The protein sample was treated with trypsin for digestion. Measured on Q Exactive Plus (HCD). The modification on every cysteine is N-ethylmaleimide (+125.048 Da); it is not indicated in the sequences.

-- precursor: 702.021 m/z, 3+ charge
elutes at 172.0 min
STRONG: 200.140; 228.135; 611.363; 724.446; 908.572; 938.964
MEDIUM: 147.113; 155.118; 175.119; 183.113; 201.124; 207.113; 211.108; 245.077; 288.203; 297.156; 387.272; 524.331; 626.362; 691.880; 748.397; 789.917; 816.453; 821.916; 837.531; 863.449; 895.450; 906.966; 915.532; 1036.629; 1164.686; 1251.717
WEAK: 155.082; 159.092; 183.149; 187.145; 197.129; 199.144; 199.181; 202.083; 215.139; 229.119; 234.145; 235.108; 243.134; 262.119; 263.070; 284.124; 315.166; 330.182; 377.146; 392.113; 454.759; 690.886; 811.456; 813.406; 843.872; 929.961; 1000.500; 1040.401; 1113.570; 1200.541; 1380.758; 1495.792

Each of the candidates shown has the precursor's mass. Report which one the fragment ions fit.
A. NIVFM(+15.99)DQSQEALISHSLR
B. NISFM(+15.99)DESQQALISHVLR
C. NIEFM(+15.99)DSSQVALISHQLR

B, sequence NISFM(+15.99)DESQQALISHVLR.

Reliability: 99%
Marked peaks: {"175.119": "y_1", "183.113": "int. IS-H2O", "200.140": "a_2", "201.124": "int. IS", "207.113": "int. SF-CO", "211.108": "b_2-NH3", "228.135": "b_2", "235.108": "int. SF", "245.077": "int. DE", "263.070": "int. M(+15.99)D", "288.203": "y_2", "297.156": "b_3-H2O", "315.166": "b_3", "387.272": "y_3", "392.113": "int. M(+15.99)DE", "524.331": "y_4", "611.363": "y_5", "626.362": "y_11 2+", "690.886": "y_12 2+", "724.446": "y_6", "748.397": "y_13 2+", "789.917": "y_14-CH4SO 2+", "813.406": "y_14-NH3 2+", "821.916": "y_14 2+", "837.531": "y_7", "863.449": "y_15-CH4SO 2+", "895.450": "y_15 2+", "906.966": "y_16-CH4SO 2+", "908.572": "y_8", "929.961": "y_16-H2O 2+", "938.964": "y_16 2+", "1036.629": "y_9", "1164.686": "y_10", "1251.717": "y_11", "1380.758": "y_12", "1495.792": "y_13"}